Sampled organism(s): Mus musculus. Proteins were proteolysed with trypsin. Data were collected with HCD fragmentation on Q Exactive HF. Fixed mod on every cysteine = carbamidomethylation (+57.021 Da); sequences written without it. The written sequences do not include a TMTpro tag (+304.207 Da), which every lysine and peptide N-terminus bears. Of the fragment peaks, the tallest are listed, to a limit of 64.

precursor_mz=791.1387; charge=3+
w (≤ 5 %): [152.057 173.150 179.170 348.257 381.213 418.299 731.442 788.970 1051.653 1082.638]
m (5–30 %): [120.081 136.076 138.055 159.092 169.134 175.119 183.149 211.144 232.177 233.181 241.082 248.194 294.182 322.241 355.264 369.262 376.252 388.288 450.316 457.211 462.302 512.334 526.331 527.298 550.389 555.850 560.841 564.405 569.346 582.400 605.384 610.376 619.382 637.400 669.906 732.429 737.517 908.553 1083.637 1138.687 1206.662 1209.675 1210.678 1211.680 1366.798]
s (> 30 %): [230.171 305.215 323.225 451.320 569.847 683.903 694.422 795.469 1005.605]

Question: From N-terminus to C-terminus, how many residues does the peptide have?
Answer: 12 residues long.

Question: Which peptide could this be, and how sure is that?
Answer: KWQSVEPLTGWK
ID confidence: confident, 99%

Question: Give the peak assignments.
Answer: 159.092 immonium W, 183.149 int PL-CO, 211.144 int PL, 305.215 tag ion, 369.262 b1^2, 451.320 y1, 462.302 b2^2, 526.331 b3^2, 560.841 b4-H2O^2, 569.847 b4^2, 610.376 b5-H2O^2, 619.382 b5^2, 637.400 y2, 683.903 b6^2, 694.422 y3, 732.429 b7^2, 737.517 b1, 788.970 b8^2, 795.469 y4, 908.553 y5, 1005.605 y6, 1051.653 b3, 1138.687 b4, 1366.798 b6

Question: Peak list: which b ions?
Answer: b1, b2, b3, b4, b5, b6, b7 and b8.

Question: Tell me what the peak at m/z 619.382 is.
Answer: The peak at m/z 619.382 comes from b5^2, that is, the first 5 residues (KWQSV), charge 2+.

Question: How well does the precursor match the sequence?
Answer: Theoretical m/z = 791.1367, thus error = +2.6 ppm.